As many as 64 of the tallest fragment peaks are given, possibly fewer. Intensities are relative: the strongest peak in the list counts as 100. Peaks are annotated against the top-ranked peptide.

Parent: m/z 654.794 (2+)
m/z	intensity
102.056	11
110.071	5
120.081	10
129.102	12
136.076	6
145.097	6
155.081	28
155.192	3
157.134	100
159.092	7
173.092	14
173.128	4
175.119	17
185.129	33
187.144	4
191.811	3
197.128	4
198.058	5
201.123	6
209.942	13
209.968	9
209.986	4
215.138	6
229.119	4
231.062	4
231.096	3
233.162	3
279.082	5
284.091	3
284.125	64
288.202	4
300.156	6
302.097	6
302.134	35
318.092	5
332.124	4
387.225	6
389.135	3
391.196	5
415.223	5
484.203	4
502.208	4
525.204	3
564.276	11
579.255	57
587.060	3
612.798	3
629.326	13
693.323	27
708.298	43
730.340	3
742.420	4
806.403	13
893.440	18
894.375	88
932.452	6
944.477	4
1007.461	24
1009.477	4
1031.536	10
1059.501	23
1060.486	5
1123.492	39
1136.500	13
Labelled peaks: {"894.375": "y7", "284.125": "b3-H2O", "579.255": "y5", "708.298": "y6", "302.134": "b3", "155.081": "b2-H2O", "1007.461": "y8", "175.119": "y1", "173.092": "b2", "1136.500": "y9", "102.056": "immonium E", "159.092": "immonium W", "387.225": "a4", "145.097": "a2", "391.196": "y3", "415.223": "b4", "730.340": "b6", "231.096": "TE internal"}
Plausible peptides:
1. ATEIWEGMSER (90%)
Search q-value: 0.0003; Observed mass: 1307.573 Da; Order taken from the database: A1-T2, G7-M8, S9-E10

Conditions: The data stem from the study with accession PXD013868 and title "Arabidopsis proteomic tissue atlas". The sample derives from Arabidopsis thaliana. Conditions of this sample: strain: Columbia-0; genotype: wild type. Proteolytic enzyme: trypsin. Run on Q Exactive HF, fragmented with HCD.